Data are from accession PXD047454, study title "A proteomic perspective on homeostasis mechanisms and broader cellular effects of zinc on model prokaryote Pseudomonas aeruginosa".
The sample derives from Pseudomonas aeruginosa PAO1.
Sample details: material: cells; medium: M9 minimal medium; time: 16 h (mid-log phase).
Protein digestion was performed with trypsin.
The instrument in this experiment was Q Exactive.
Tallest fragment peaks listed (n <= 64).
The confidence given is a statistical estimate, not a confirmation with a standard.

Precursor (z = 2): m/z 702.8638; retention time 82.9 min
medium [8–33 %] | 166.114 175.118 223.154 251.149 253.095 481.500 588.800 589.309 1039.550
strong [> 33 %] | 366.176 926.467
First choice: LDHLGEEVLHSR
Confidence: fairly confident
Molecular formula: C60H97N19O20
Error: -1.9 ppm
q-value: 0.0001
From protein: Succinate dehydrogenase flavoprotein subunit (sdhA, Q9I3D5)
Precursor neutral mass: 1403.713 Da
Assigned peaks:
m/z 175.118: y1
m/z 926.467: y8
m/z 1039.550: y9
m/z 366.176: b3
m/z 223.154: int. HL-CO
m/z 251.149: int. HL
m/z 253.095: int. DH